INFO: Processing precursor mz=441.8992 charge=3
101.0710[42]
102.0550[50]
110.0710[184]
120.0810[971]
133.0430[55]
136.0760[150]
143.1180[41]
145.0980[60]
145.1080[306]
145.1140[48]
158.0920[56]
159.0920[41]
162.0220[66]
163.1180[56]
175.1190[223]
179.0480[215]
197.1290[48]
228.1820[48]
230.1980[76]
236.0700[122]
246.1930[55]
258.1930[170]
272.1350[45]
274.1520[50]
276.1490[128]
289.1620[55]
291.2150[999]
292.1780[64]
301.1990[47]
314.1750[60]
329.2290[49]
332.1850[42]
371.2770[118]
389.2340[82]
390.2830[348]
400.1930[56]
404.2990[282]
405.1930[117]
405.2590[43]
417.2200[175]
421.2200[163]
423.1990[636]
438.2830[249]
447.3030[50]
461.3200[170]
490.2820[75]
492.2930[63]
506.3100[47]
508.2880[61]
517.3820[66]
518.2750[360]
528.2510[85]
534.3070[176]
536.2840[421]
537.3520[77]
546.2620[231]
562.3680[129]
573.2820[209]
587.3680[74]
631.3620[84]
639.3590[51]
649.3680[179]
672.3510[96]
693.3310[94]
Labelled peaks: 175.12 = y1 +R; 289.16 = y2 +N; 417.22 = y3 +Q; 546.26 = y4 +E; 693.33 = y5 +F; 276.15 = b1 +[iTRAQ4plex]-M; 389.23 = b2 +L; 518.28 = b3 +E; 631.36 = b4 +L; 158.09 = y1-NH3; 272.14 = y2-NH3; 400.19 = y3-NH3; 528.25 = y4-H2O; 490.28 = a3; 101.07 = imm Q; 102.06 = imm E; 120.08 = imm F; 145.11 = cleaved tag
Likeliest peptide: [iTRAQ4plex]-MLELFEQNR
Certainty: 99%
Modifications: an iTRAQ 4-plex tag on the N-terminus
Chemical formula: C55[13C]3H94N15[15N]O17S
Theoretical neutral mass: 1322.6775 Da
Cleavages seen: 8 of 8
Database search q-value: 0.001
Protein's organism: Mus musculus

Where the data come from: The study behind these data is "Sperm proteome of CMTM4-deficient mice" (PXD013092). The sample was prepared from Mus musculus. The sample: material: sperm; itraq mix: Cmtm4 knockout and wild type. Proteolysis was carried out with trypsin. Run on Q Exactive.